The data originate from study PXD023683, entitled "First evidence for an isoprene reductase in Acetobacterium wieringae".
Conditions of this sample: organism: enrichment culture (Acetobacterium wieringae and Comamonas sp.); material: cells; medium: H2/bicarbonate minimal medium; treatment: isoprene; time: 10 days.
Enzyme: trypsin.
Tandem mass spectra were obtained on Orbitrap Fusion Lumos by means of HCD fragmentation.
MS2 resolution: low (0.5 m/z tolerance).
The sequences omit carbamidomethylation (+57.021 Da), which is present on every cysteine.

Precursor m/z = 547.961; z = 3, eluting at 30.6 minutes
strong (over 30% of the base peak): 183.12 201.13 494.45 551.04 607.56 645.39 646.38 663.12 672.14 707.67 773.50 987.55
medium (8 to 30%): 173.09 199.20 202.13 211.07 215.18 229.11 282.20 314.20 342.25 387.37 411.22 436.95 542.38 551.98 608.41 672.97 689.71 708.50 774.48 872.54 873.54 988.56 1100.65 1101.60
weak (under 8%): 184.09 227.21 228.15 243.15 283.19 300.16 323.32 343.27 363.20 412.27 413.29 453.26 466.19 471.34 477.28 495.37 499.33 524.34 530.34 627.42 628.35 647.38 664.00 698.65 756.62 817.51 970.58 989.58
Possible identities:
#1 GELELLEAVNQALDK [long shot, 35%]
Measured neutral mass: 1640.861 Da
Peak annotations: y9 = 987.55, y9^2 = 494.45, y10 = 1100.65, y10^2 = 551.04, y11^2 = 607.56, y12^2 = 672.14, b3 = 300.16, b3-H2O = 282.20, b4-H2O = 411.22, b5-H2O = 524.34, a6 = 627.42, b4-H2O+i = 412.27, y9+i = 988.56, y10+i = 1101.60